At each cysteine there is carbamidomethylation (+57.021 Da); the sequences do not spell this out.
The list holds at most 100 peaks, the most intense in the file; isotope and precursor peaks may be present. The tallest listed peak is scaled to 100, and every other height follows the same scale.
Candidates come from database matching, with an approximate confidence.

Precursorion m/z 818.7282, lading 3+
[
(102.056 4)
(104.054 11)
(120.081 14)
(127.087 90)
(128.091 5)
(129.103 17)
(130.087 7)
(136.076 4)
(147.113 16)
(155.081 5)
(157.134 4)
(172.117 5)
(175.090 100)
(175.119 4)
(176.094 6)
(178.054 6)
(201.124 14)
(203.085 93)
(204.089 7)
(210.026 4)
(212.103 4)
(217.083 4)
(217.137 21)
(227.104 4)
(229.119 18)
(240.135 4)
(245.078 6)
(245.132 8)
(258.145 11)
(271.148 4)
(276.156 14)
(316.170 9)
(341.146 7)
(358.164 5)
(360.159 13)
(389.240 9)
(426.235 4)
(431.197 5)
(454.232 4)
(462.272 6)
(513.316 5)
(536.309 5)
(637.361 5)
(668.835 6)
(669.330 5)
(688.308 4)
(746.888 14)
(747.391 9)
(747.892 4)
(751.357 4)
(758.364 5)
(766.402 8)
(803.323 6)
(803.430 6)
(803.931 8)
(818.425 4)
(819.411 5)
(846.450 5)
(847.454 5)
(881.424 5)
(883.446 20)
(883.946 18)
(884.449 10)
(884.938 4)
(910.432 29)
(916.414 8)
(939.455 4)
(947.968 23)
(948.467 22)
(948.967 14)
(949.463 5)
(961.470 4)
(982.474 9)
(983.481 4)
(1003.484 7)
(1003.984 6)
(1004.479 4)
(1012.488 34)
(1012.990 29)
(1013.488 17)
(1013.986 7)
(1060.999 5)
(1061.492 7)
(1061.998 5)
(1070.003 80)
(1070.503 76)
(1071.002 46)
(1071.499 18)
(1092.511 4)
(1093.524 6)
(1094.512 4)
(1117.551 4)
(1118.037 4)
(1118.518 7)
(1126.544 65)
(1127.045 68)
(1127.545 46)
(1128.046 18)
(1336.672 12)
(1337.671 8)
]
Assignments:
102.056  Imm-E
104.054  Imm-M
120.081  Imm-F
127.087  internal-PG-CO
128.091  internal-PG-CO 13C
129.103  y1-H2O
130.087  y1-NH3
147.113  y1
155.081  internal-PG
175.090  a2
176.094  a2 13C
201.124  internal-TV
203.085  b2
204.089  b2 13C
217.083  internal-TD
217.137  internal-ML-CO
229.119  internal-LD
245.078  internal-DE
245.132  internal-ML
258.145  y2-H2O
276.156  y2
316.170  b3
358.164  internal-LDE
360.159  internal-MLD
389.240  y3
431.197  b4
536.309  y4
637.361  y5
668.835  y12++
746.888  y13++
747.391  y13++ 13C
747.892  y13++ 13C2
766.402  y6
803.430  y14++
803.931  y14++ 13C
881.424  y7
883.446  y15++
883.946  y15++ 13C
884.449  y15++ 13C2
947.968  y16++
948.467  y16++ 13C
948.967  y16++ 13C2
949.463  y16++ 13C3
982.474  y8
983.481  y8 13C
1003.484  y17-H2O++
1003.984  y17-H2O++ 13C
1004.479  y17-H2O++ 13C2
1012.488  y17++
1012.990  y17++ 13C
1013.488  y17++ 13C2
1013.986  y17++ 13C3
1060.999  y18-H2O++
1061.492  y18-NH3++
1061.998  y18-NH3++ 13C
1070.003  y18++
1070.503  y18++ 13C
1071.002  y18++ 13C2
1071.499  y18++ 13C3
1118.037  y19-NH3++
1126.544  y19++
1127.045  y19++ 13C
1127.545  y19++ 13C2
1128.046  y19++ 13C3
1336.672  y12
1337.671  y12 13C
Proposed sequence: AMLDEECLRPGTVTDETFLEK, probability 0.99
Mods: only the fixed ones; Mass error: +7.1 ppm; Source protein: Unconventional myosin-Ib (MYO1B, O43795); Taxon: Homo sapiens; Measured neutral mass: 2453.163 Da; Order taken from the database: A1-M2, P10-V13

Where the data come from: Sample source (organism): Homo sapiens. Experimental condition: strain: HUVEC; material: endothelial cell lysate immunoprecipitate; treatment: VEGF; time: 60 min; method: nanoLC-MS/MS Q Exactive, label-free DDA. Note that fragmentation was by HCD.